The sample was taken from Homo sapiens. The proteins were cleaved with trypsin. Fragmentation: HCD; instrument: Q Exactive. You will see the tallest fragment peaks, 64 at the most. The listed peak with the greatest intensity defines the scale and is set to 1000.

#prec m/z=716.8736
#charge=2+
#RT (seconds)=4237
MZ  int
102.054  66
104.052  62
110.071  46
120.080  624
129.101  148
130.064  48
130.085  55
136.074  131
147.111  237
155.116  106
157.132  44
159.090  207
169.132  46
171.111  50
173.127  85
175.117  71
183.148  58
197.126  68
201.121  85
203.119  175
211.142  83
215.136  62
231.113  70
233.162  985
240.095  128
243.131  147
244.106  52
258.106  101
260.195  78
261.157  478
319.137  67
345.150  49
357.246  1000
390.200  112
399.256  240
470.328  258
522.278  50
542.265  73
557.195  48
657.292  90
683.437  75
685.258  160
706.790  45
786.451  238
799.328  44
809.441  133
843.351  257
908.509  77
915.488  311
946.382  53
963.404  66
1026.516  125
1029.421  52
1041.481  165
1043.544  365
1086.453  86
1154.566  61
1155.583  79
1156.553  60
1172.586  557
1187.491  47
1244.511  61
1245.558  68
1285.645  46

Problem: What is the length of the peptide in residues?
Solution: Number of residues: 12.

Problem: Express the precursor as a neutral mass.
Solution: 1431.733 Da [(m/z − 1.00728) × 2].

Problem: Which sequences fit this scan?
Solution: FLEQECNVLPLK, probability 0.99

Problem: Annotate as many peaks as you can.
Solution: 147.111 y1, 260.195 y2, 357.246 y3, 470.328 y4, 683.437 y6, 786.451 y7, 915.488 y8, 1043.544 y9, 522.278 y9^2, 1172.586 y10, 261.157 b2, 390.200 b3, 129.101 y1-H2O, 130.085 y1-NH3, 1026.516 y9-NH3, 1154.566 y10-H2O, 946.382 b8-NH3, 233.162 a2, 183.148 int(LP-CO), 211.142 int(LP), 215.136 int(LE-CO), 240.095 int(EQ-H2O), 243.131 int(LE), 258.106 int(EQ), 102.054 immonium E, 120.080 immonium F

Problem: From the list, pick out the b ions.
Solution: b2 and b3.